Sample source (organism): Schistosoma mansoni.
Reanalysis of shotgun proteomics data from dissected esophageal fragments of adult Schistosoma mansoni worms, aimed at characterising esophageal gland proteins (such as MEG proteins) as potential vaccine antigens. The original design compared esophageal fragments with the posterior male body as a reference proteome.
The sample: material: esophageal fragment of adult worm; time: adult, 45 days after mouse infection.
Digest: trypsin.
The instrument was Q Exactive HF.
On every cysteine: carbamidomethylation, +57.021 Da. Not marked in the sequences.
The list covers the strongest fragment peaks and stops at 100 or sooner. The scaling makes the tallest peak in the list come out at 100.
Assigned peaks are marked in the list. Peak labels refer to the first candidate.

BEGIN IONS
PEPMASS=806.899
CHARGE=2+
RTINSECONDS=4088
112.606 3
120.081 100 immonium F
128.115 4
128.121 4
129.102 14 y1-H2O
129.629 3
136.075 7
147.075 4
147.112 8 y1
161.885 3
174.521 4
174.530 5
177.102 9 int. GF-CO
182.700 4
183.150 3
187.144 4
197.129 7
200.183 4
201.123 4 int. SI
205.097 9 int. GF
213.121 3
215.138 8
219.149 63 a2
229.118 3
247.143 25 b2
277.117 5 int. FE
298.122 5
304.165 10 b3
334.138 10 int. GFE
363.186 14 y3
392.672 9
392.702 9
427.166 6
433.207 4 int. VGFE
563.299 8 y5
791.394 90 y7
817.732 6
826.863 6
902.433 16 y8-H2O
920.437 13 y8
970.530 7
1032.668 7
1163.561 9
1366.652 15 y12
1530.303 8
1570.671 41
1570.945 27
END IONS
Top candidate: FVGFEIEPMSISEK (very high, 98%)
Mods: none
Chemical formula: C74H113N15O23S
Precursor neutral mass: 1611.783 Da
Residues whose order the peaks leave open: F1-V2, F4-I6, P8-M9, S10-I11, S12-E13